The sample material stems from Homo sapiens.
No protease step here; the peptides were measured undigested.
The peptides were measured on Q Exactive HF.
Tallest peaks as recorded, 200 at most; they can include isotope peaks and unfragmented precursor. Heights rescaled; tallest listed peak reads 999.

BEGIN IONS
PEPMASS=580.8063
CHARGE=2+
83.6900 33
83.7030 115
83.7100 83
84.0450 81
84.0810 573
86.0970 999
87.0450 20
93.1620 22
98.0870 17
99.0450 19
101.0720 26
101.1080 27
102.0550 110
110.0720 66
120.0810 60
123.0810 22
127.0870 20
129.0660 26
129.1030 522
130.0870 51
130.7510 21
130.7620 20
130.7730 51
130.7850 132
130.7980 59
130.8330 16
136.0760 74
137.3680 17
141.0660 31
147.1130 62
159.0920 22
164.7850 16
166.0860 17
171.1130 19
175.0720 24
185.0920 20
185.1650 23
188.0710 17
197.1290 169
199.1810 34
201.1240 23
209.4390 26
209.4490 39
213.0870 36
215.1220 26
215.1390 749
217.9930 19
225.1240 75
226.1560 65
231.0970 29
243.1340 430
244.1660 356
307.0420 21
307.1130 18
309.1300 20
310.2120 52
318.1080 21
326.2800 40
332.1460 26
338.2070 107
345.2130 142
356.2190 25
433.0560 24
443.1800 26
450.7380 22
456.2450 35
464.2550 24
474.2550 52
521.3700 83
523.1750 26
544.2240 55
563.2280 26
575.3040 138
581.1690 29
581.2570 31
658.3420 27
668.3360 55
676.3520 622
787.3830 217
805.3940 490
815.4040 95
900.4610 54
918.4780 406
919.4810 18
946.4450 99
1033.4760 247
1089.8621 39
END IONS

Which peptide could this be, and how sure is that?
ELLETTETPK (very strong)

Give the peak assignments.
{"86.0970": "imm. L/I", "215.1390": "a2", "676.3520": "y6", "84.0810": "imm. K-NH3", "129.1030": "y1-H2O", "805.3940": "y7", "243.1340": "b2", "918.4780": "y8", "244.1660": "y2", "787.3830": "y7-H2O", "345.2130": "y3", "575.3040": "y5", "102.0550": "a1", "338.2070": "b3-H2O", "84.0450": "imm. E-H2O", "225.1240": "b2-H2O", "226.1560": "y2-H2O", "147.1130": "y1", "900.4610": "y8-H2O", "474.2550": "y4", "130.0870": "y1-NH3", "213.0870": "internal-ET-H2O", "456.2450": "y4-H2O", "231.0970": "internal-ET", "101.1080": "imm. K", "658.3420": "y6-H2O", "332.1460": "internal-ETT", "356.2190": "b3", "450.7380": "y8-H2O++", "919.4810": "y8 M+1"}

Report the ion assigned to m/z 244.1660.
m/z 244.1660 represents y2, namely the last 2 residues (PK), charge 1+.

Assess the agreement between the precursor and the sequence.
Calculated m/z: 580.8059; error: +0.7 ppm.